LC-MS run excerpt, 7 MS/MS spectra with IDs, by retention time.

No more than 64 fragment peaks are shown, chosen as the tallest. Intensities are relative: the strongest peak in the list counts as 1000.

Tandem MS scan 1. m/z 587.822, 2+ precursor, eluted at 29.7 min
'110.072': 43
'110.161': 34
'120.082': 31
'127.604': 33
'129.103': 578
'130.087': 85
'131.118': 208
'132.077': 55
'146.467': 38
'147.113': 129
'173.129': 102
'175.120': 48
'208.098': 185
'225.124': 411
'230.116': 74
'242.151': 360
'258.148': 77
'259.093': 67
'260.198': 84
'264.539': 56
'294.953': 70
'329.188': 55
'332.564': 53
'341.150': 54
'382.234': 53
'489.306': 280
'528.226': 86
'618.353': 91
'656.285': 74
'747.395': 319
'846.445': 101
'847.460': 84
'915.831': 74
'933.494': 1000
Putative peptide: IQSVEETQIK (prob. 99%)
Order not shown by the fragments: I1-Q2, T7-Q8
Annotation: y1 +K at 147.113, y2 +I at 260.198, y4 +TQ at 489.306, y5 +E at 618.353, y6 +E at 747.395, y8 +SV at 933.494, b2 +IQ at 242.151, b3 +S at 329.188, y1-H2O at 129.103, y1-NH3 at 130.087, b2-NH3 at 225.124, internal TQ at 230.116, internal EE at 259.093

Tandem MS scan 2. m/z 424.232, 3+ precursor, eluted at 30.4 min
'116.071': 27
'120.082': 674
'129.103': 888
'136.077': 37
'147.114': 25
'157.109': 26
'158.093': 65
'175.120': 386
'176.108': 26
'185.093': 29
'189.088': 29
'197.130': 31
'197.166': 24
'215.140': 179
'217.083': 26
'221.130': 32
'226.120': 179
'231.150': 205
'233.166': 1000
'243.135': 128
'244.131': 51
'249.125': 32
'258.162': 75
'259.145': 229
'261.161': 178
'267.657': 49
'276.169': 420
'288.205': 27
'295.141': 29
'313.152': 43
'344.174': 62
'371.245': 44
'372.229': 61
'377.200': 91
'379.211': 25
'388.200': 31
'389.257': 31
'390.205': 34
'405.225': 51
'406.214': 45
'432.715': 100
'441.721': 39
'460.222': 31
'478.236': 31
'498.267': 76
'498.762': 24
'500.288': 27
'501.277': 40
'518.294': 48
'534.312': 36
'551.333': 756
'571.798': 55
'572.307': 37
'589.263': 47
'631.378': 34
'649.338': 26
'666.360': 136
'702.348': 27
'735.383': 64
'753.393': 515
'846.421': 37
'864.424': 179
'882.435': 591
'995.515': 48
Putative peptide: KFIESDKFTR (prob. 99%)
Order not shown by the fragments: K7-F8
Annotation: y1 +R at 175.120, y4 +KFT at 551.333, y5 +D at 666.360, y6 +S at 753.393, y6 2+ at 377.200, y7 +E at 882.435, y7 2+ at 441.721, y9 2+ +FI at 571.798, b2 +KF at 276.169, b3 +I at 389.257, b4 +E at 518.294, b8 at 995.515, b8 2+ at 498.267, y1-H2O at 157.109, y1-NH3 at 158.093, y3-H2O at 405.225, y3-NH3 at 406.214, y4-NH3 2+ at 267.657, y5-NH3 at 649.338, y6-H2O at 735.383, y7-H2O at 864.424, y7-H2O 2+ at 432.715, b2-H2O at 258.162, b2-NH3 at 259.145, b3-H2O at 371.245, b3-NH3 at 372.229, b4-H2O at 500.288, b4-NH3 at 501.277, b6-H2O at 702.348, internal ES-CO at 189.088, internal IE-CO at 215.140, internal ES at 217.083, internal FT-CO at 221.130, internal FI-CO at 233.166, internal IE at 243.135, internal DK at 244.131, internal FT at 249.125, internal FI at 261.161, internal FIE at 390.205, immonium F at 120.082

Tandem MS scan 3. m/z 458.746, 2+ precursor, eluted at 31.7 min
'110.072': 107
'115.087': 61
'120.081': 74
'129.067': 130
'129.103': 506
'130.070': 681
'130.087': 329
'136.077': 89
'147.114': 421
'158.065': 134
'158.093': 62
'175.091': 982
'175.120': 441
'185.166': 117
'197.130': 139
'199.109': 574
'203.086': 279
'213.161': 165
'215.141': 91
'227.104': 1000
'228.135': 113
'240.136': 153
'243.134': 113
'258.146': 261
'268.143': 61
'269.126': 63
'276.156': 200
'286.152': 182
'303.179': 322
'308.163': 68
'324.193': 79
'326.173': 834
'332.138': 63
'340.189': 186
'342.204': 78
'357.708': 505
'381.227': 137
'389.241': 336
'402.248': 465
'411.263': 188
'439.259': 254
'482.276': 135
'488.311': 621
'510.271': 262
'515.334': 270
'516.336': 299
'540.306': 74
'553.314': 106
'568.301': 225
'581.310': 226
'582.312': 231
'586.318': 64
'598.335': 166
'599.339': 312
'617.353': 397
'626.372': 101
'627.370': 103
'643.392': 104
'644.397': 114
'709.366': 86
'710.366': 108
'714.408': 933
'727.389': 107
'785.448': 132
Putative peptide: MAPEVLQ[Deamidated]K (prob. 99%)
Order not shown by the fragments: none
Annotation: y1 +K at 147.114, y2 +Q[Deamidated] at 276.156, y3 +L at 389.241, y4 +V at 488.311, y5 +E at 617.353, y6 +P at 714.408, y6 2+ at 357.708, y7 +A at 785.448, b2 +MA at 203.086, y1-H2O at 129.103, y1-NH3 at 130.087, y2-H2O at 258.146, y5-H2O at 599.339, a2 at 175.091, internal PEV-H2O at 308.163, internal EVL-H2O at 324.193, internal PEV at 326.173, internal EVL at 342.204, internal PEVL at 439.259, internal PEVLQ[Deamidated] at 568.301

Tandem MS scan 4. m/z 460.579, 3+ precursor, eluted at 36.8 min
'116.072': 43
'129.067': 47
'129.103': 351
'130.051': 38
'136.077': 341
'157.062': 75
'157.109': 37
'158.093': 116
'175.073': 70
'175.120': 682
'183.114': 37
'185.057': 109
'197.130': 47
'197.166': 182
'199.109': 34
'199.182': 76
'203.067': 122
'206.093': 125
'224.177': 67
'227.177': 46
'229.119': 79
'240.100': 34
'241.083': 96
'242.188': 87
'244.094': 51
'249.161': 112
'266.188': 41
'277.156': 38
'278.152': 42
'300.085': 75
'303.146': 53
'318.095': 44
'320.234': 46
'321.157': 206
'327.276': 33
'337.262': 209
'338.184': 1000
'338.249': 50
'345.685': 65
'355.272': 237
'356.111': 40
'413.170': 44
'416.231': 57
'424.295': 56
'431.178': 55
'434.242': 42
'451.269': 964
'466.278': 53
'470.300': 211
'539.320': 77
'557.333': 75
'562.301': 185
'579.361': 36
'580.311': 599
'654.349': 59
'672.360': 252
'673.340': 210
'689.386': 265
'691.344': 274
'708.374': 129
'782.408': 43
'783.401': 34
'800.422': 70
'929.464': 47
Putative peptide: KLLDSDQELYR (prob. 99%)
Order not shown by the fragments: K1-L2
Annotation: y1 +R at 175.120, y2 +Y at 338.184, y3 +L at 451.269, y4 +E at 580.311, y5 +Q at 708.374, b2 +KL at 242.188, b3 +L at 355.272, b4 +D at 470.300, b5 +S at 557.333, b6 +D at 672.360, b7 +Q at 800.422, b8 +E at 929.464, y1-H2O at 157.109, y1-NH3 at 158.093, y2-NH3 at 321.157, y3-NH3 at 434.242, y4-H2O at 562.301, y5-NH3 at 691.344, y5-H2O 2+ at 345.685, b2-H2O at 224.177, b3-H2O at 337.262, b3-NH3 at 338.249, b5-H2O at 539.320, b6-H2O at 654.349, b7-H2O at 782.408, a3 at 327.276, internal DS-CO at 175.073, internal DS-H2O at 185.057, internal LL-CO at 199.182, internal DS at 203.067, internal LL at 227.177, internal LD at 229.119, internal DQ at 244.094, internal LY-CO at 249.161, internal LY at 277.156, internal DSD-H2O at 300.085, internal DSD at 318.095, internal LDSD at 431.178, immonium Y at 136.077

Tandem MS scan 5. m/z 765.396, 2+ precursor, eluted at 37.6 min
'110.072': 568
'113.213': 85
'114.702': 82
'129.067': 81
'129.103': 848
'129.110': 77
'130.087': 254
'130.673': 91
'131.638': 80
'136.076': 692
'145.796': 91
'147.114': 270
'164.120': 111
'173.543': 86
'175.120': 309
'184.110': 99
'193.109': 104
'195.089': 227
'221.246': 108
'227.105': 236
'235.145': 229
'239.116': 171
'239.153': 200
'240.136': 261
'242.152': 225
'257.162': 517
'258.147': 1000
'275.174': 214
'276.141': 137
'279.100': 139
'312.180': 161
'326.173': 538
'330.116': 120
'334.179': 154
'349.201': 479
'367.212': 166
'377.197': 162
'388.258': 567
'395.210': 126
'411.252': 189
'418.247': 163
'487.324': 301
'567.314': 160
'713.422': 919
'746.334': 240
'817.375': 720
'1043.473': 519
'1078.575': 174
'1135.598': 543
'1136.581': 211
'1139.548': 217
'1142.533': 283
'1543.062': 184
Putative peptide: VGTHGYMAPEVLQK (prob. 99%)
Order not shown by the fragments: V1-T3, Y6-M7, P9-E10
Annotation: y1 +K at 147.114, y2 +Q at 275.174, y3 +L at 388.258, y4 +V at 487.324, y6 +PE at 713.422, y9 +YMA at 1078.575, y10 +G at 1135.598, b3 +VGT at 258.147, b4 +H at 395.210, b7 +GYM at 746.334, b8 +A at 817.375, b10 +PE at 1043.473, b11 +V at 1142.533, y1-NH3 at 130.087, y2-H2O at 257.162, b3-H2O at 240.136, b4-H2O at 377.197, a2 at 129.103, a4 at 367.212, internal HG at 195.089, internal PE at 227.105, internal TH at 239.116, internal LQ at 242.152, internal PEV at 326.173, internal PEVLQ at 567.314, immonium H at 110.072, immonium Y at 136.076

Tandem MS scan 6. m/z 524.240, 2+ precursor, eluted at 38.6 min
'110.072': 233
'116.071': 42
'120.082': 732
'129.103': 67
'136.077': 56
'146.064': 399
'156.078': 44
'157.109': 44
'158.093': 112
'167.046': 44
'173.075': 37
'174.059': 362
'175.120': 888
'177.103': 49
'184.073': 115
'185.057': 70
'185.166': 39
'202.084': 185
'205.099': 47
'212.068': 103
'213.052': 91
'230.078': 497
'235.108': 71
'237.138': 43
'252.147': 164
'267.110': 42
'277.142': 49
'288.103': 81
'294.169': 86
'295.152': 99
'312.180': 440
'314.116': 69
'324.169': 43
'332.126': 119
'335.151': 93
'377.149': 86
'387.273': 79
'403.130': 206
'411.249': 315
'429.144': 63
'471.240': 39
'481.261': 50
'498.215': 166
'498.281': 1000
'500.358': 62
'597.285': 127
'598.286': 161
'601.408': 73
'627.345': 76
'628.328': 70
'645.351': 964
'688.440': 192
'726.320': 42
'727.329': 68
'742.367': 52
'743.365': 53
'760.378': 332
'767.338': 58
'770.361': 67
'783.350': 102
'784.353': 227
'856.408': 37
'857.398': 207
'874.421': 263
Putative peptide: [Acetyl]-MNDFSVHR (prob. 99%)
Order not shown by the fragments: none
Annotation: y1 +R at 175.120, y2 +H at 312.180, y3 +V at 411.249, y4 +S at 498.281, y5 +F at 645.351, y6 +D at 760.378, y7 +N at 874.421, b1 +[Acetyl]-M at 174.059, b2 +N at 288.103, b3 +D at 403.130, y1-H2O at 157.109, y1-NH3 at 158.093, y2-H2O at 294.169, y2-NH3 at 295.152, y5-H2O at 627.345, y5-NH3 at 628.328, y6-H2O at 742.367, y7-H2O at 856.408, y7-NH3 at 857.398, a1 at 146.064, internal ND-CO at 202.084, internal ND at 230.078, internal FS at 235.108, internal VH at 237.138, internal SVH at 324.169, internal NDF at 377.149, internal FSVH at 471.240, immonium H at 110.072, immonium F at 120.082

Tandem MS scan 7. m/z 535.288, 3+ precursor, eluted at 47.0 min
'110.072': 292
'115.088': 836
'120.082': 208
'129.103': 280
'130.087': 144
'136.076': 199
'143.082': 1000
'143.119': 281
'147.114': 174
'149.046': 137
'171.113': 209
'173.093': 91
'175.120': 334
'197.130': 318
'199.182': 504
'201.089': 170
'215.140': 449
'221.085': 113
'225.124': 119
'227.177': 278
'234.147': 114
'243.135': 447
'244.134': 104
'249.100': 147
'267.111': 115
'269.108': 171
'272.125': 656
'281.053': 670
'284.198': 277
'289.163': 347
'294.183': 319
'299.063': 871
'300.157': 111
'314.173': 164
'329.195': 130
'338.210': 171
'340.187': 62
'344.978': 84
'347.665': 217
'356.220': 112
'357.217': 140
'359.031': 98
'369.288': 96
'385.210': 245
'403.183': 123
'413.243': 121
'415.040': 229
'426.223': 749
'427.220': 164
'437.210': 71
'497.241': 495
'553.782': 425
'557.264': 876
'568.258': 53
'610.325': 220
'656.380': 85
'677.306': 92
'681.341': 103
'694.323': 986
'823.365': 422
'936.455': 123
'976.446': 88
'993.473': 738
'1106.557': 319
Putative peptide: AAEIILGLEHMHNR (prob. 99%)
Order not shown by the fragments: none
Annotation: y1 +R at 175.120, y2 +N at 289.163, y3 +H at 426.223, y4 +M at 557.264, y5 +H at 694.323, y5 2+ at 347.665, y6 +E at 823.365, y7 +L at 936.455, y8 +G at 993.473, y8 2+ at 497.241, y9 +L at 1106.557, y9 2+ at 553.782, y10 2+ +I at 610.325, b2 +AA at 143.082, b3 +E at 272.125, b4 +I at 385.210, y6-H2O 2+ at 403.183, y8-NH3 at 976.446, a2 at 115.088, a4 at 357.217, internal LG-CO at 143.119, internal LG at 171.113, internal AE-CO at 173.093, internal II-CO at 199.182, internal AE at 201.089, internal EI-CO at 215.140, internal EI-H2O at 225.124, internal II at 227.177, internal EI at 243.135, internal EH-H2O at 249.100, internal EH at 267.111, internal HM at 269.108, internal ILG at 284.198, internal GLE at 300.157, internal AEI at 314.173, internal EII-H2O at 338.210, internal EII at 356.220, internal LGLE at 413.243, immonium H at 110.072

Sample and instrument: Sample origin: Homo sapiens. Peptide fragmentation: HCD.